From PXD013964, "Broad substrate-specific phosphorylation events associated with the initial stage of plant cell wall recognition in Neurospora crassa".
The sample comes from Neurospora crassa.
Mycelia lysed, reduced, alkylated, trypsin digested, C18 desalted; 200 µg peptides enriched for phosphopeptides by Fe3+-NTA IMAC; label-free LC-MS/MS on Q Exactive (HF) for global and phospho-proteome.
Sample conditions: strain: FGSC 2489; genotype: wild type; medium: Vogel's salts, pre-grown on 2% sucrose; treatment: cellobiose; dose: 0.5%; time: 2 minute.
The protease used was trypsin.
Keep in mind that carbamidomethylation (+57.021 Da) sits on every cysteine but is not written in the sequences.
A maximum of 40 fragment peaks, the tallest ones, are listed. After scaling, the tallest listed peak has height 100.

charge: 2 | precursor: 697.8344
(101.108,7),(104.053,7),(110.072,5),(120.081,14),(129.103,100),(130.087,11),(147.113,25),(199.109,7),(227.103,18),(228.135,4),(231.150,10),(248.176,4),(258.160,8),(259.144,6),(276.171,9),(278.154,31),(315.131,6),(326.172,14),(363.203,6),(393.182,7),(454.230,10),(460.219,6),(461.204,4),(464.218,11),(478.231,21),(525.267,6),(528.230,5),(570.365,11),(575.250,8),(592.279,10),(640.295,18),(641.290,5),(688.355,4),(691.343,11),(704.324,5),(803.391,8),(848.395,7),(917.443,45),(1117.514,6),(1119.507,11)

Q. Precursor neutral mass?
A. By the relation M = (m/z − 1.00728) × 2, M is 1393.654 Da.

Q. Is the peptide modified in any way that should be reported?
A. No, none.

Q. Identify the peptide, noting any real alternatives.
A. KFSDPEVQADMK, 99%

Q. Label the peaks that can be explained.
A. a1 101.108, M immonium 104.053, F immonium 120.081, y1-H2O 129.103, y1-NH3 130.087, y1 147.113, PE-CO internal 199.109, PE internal 227.103, VQ internal 228.135, a2 248.176, b2-H2O 258.160, b2-NH3 259.144, b2 276.171, y2 278.154, QAD internal 315.131, PEV internal 326.172, b3 363.203, y3 393.182, PEVQ internal 454.230, b4-H2O 460.219, b4-NH3 461.204, y4 464.218, b4 478.231, PEVQA internal 525.267, y5-NH3 575.250, y5 592.279, PEVQAD internal 640.295, y6 691.343, b6 704.324, b7 803.391, y8 917.443, b10 1117.514, y10 1119.507

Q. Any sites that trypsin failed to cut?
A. 1 missed, following K1.